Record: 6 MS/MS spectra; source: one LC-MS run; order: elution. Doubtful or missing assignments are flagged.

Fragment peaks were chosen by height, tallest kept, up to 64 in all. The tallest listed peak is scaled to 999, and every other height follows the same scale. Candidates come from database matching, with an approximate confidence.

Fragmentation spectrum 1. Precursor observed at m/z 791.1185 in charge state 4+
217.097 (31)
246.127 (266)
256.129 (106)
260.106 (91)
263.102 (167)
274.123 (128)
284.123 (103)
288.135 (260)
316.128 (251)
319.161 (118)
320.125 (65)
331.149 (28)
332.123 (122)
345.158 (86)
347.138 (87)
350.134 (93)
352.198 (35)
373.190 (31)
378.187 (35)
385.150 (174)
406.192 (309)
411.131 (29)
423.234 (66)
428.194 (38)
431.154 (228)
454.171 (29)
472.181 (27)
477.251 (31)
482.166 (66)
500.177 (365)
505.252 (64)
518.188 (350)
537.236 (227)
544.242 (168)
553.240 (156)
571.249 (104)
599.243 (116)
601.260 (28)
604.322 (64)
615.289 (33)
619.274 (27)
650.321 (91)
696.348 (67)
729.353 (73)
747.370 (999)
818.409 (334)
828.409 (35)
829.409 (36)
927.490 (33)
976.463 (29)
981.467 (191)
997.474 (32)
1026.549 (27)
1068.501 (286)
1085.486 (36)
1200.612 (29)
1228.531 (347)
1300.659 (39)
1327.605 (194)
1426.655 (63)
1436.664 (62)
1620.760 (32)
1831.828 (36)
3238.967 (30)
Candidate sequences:
1. EGFDSVC(+57.02)LATLHPNGHVVC(+57.02)SYAPLMSDGK	0.90
Chemical formula: C136H209N37O44S3
Matched intensity: 73%
Labelled peaks: internal C(+57.02)L-CO = 246.13, internal VC(+57.02) = 260.11, internal FD = 263.10, internal C(+57.02)L = 274.12, b_3-H2O = 316.13, y_3 = 319.16, internal GFD = 320.13, internal FDS-H2O = 332.12, internal C(+57.02)LA = 345.16, internal SVC(+57.02) = 347.14, internal FDS = 350.13, internal TLH = 352.20, internal VC(+57.02)L = 373.19, y_4 = 406.19, internal C(+57.02)SY = 411.13, internal ATLH = 423.23, b_4-H2O = 431.15, internal C(+57.02)SYA = 482.17, internal PNGHV = 505.25, b_5-H2O = 518.19, y_5 = 537.24, internal PLMSD = 544.24, internal PLMSDG = 601.26, internal PNGHVV = 604.32, y_6 = 650.32, y_7-H2O = 729.35, y_7 = 747.37, y_8 = 818.41, y_9 = 981.47, y_10 = 1068.50, y_11 = 1228.53, y_12 = 1327.61, y_13 = 1426.66, y_15 = 1620.76, y_17 = 1831.83

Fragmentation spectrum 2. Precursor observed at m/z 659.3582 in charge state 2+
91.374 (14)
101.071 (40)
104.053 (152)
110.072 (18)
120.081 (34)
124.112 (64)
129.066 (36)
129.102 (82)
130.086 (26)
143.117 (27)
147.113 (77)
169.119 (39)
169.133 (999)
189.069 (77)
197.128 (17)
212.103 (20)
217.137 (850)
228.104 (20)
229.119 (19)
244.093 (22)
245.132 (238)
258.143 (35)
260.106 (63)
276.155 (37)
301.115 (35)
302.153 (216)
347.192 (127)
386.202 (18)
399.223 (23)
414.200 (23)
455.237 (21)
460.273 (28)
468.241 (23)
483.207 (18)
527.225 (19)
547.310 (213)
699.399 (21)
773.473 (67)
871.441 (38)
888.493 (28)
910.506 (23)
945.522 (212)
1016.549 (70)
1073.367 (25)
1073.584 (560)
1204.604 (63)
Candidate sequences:
1. LMGAGDIISLAEK	0.99
Chemical formula: C57H100N14O19S
Matched intensity: 69%
Labelled peaks: internal GA-CO = 101.07, M immonium = 104.05, internal GA = 129.07, y_1-H2O = 129.10, y_1-NH3 = 130.09, y_1 = 147.11, internal MG = 189.07, a_2 = 217.14, internal DI = 229.12, internal AGD = 244.09, b_2 = 245.13, y_2-H2O = 258.14, internal MGA = 260.11, y_2 = 276.16, internal GAGD = 301.12, b_3 = 302.15, y_3 = 347.19, internal GDII = 399.22, y_4 = 460.27, b_6-H2O = 527.23, y_5 = 547.31, y_7 = 773.47, y_8 = 888.49, y_9 = 945.52, y_10 = 1016.55, y_11 = 1073.58

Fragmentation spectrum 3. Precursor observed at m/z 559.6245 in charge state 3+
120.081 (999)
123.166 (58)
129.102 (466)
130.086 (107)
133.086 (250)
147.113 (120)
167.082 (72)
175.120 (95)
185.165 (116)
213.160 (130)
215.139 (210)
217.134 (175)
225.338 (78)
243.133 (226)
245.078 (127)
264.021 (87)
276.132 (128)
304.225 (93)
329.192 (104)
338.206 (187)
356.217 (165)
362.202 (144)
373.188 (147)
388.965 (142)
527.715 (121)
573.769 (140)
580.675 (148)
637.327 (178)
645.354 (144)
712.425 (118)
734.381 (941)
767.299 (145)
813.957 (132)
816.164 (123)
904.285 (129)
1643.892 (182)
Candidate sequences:
1. EIIVLDEMPFQTNK	0.90
Chemical formula: C75H121N17O24S
Matched intensity: 63%
Labelled peaks: F immonium = 120.08, y_1-H2O = 129.10, y_1-NH3 = 130.09, y_1 = 147.11, internal IV-CO = 185.17, internal IV = 213.16, a_2 = 215.14, b_2 = 243.13, internal DE = 245.08, internal FQ = 276.13, b_3-H2O = 338.21, b_3 = 356.22, y_3 = 362.20, internal PFQ = 373.19, y_5 = 637.33, y_6 = 734.38

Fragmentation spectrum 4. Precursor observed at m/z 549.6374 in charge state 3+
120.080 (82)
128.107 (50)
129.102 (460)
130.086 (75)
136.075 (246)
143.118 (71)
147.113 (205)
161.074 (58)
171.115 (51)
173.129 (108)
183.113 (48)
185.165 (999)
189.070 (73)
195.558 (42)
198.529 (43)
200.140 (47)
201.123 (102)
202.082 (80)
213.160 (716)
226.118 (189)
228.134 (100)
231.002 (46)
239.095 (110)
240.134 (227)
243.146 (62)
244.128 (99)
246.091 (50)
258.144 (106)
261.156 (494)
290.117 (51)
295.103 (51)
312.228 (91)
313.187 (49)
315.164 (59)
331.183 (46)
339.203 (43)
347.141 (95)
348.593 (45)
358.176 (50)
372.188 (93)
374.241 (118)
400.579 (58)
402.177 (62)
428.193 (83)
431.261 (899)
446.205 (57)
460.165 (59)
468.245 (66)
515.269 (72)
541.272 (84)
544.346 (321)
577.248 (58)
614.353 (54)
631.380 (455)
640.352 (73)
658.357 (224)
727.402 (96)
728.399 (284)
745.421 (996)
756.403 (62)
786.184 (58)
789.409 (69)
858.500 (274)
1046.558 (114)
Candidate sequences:
1. IVVTGMGMINSLGLNK	0.99
Chemical formula: C71H127N19O21S2
Matched intensity: 84%
Labelled peaks: y_1-H2O = 129.10, y_1-NH3 = 130.09, internal LG-CO = 143.12, y_1 = 147.11, internal GM-CO = 161.07, internal LG = 171.12, internal VT-CO = 173.13, internal VT-H2O = 183.11, a_2 = 185.17, internal GM = 189.07, internal IN-CO = 200.14, internal VT = 201.12, internal NS = 202.08, b_2 = 213.16, internal IN = 228.13, internal VTG-H2O = 240.13, y_2-H2O = 243.15, y_2-NH3 = 244.13, internal GMG = 246.09, internal VTG = 258.14, y_2 = 261.16, internal TGM = 290.12, b_3 = 312.23, internal INS = 315.16, internal TGMG = 347.14, internal NSLG = 372.19, y_3 = 374.24, y_4 = 431.26, internal MINS = 446.21, y_10-NH3(2+) = 515.27, y_5 = 544.35, y_6-NH3 = 614.35, y_6 = 631.38, b_7-H2O = 640.35, b_7 = 658.36, y_7-H2O = 727.40, y_7-NH3 = 728.40, y_7 = 745.42, b_8 = 789.41, y_8 = 858.50, y_10 = 1046.56

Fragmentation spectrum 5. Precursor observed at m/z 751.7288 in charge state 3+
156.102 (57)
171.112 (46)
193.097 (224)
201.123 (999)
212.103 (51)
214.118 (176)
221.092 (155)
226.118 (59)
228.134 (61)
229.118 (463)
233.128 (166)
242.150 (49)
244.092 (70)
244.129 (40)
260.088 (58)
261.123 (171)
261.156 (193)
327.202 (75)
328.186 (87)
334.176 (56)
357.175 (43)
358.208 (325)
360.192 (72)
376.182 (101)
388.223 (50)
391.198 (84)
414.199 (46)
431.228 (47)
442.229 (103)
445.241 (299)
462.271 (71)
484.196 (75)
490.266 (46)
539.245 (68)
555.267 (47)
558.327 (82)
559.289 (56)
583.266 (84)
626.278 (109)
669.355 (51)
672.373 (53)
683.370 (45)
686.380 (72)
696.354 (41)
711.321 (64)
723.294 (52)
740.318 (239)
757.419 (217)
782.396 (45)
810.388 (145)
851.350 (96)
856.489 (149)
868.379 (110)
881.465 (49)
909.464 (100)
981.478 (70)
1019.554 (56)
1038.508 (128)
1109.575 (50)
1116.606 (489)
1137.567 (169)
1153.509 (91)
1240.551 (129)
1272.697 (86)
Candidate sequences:
1. DIVNIMASHGVPYVAQLSPNK	0.99
Chemical formula: C100H161N27O30S
Matched intensity: 63%
Labelled peaks: internal VA = 171.11, a_2 = 201.12, internal PN = 212.10, y_4-H2O(2+) = 214.12, internal NI = 228.13, b_2 = 229.12, internal PY-CO = 233.13, internal QL = 242.15, y_2-NH3 = 244.13, internal PY = 261.12, y_2 = 261.16, internal IVN = 327.20, b_3 = 328.19, internal YVA = 334.18, y_3 = 358.21, internal VPY = 360.19, internal PYVA = 431.23, b_4 = 442.23, y_4 = 445.24, y_5 = 558.33, internal PYVAQ = 559.29, y_6-NH3 = 669.36, internal PYVAQL = 672.37, y_8 = 856.49, b_9 = 981.48, y_9 = 1019.55, b_10 = 1038.51, a_11 = 1109.58, y_10 = 1116.61, b_11 = 1137.57, y_12 = 1272.70

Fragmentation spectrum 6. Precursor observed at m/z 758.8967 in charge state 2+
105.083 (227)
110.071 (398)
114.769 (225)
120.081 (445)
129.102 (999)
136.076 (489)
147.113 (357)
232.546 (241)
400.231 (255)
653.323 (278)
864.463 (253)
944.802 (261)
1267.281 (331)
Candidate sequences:
1. KQFEFLAPFFDK	0.60
Labelled peaks: F immonium = 120.08, y_1-H2O = 129.10, y_1 = 147.11, y_5 = 653.32, b_7 = 864.46

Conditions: Sample conditions: organism: Helicobacter pylori. For digestion, trypsin was used.